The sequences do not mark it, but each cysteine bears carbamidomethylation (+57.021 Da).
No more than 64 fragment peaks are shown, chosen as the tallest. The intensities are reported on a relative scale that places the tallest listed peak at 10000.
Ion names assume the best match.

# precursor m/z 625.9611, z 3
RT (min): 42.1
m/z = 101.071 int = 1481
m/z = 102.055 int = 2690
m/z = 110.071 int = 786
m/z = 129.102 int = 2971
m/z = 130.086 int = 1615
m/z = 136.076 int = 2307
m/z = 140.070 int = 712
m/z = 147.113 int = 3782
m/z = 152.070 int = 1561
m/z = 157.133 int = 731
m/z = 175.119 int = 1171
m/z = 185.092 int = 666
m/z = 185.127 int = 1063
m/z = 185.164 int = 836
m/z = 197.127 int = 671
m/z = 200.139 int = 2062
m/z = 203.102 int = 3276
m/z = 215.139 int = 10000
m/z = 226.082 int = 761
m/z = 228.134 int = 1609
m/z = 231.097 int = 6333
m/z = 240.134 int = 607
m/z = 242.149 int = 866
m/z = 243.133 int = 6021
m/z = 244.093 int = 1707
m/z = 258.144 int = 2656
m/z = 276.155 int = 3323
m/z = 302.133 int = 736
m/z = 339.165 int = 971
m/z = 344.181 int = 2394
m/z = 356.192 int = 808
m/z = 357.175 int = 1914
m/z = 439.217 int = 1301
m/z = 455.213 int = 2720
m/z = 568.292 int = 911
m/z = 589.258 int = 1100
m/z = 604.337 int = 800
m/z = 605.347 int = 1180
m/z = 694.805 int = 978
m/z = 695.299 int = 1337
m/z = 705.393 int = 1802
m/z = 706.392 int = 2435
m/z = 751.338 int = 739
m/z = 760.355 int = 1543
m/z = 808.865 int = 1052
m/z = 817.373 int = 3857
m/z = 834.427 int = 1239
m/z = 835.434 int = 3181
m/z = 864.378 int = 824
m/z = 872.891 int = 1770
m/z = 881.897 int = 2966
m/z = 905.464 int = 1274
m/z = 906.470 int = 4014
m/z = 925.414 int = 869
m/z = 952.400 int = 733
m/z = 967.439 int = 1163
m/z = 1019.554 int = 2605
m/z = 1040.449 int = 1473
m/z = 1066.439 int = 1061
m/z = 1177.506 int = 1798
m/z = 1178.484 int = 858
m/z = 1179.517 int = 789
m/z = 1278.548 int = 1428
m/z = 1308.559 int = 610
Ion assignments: nothing assigned
Shortlist: no peptide assigned

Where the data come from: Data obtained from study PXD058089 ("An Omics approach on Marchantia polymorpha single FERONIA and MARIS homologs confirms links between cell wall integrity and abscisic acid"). Source organism: Marchantia polymorpha. Sample conditions: run type: fraction series; material: thallus with rhizoids; pooled conditions: Tak-1, Tak-2, Mpfer-1, Mpmri-1; extract: strong cation exchange fractionation; fraction: SCX fraction 5. Proteolysis: trypsin. Instrument = Q Exactive Plus; fragmentation = HCD.